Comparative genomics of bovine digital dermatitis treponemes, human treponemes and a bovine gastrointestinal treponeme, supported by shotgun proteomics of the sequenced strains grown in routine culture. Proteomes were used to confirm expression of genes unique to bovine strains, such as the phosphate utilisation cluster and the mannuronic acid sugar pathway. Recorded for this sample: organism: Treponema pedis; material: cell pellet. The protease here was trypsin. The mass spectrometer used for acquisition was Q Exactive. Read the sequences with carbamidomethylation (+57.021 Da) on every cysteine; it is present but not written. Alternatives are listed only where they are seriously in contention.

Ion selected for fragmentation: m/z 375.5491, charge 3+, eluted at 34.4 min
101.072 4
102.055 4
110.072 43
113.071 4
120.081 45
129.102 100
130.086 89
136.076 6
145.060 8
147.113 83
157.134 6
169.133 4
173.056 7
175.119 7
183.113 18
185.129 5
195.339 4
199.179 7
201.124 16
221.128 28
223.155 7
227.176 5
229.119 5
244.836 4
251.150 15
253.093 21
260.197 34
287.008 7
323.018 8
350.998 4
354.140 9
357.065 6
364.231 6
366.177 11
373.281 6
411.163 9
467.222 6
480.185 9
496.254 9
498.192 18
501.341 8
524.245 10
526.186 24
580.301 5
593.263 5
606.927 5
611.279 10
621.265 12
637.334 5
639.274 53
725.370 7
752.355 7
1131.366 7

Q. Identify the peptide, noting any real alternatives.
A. IDGTDHLILK
Confidence: near certain, 98%

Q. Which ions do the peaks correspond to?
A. y1 147.113, y2 260.197, y3 373.281, b2 229.119, b6 639.274, b7 752.355, y1-H2O 129.102, y1-NH3 130.086, b6-H2O 621.265, a2 201.124, a6 611.279, internal DG-CO 145.060, internal DG 173.056, internal LI-CO 199.179, internal HL-CO 223.155, internal LI 227.176, internal HL 251.150, internal DH 253.093, internal TDH 354.140, internal DHL 366.177, internal GTDH 411.163, internal TDHL 467.222, imm. H 110.072

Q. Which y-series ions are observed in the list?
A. y1, y2 and y3.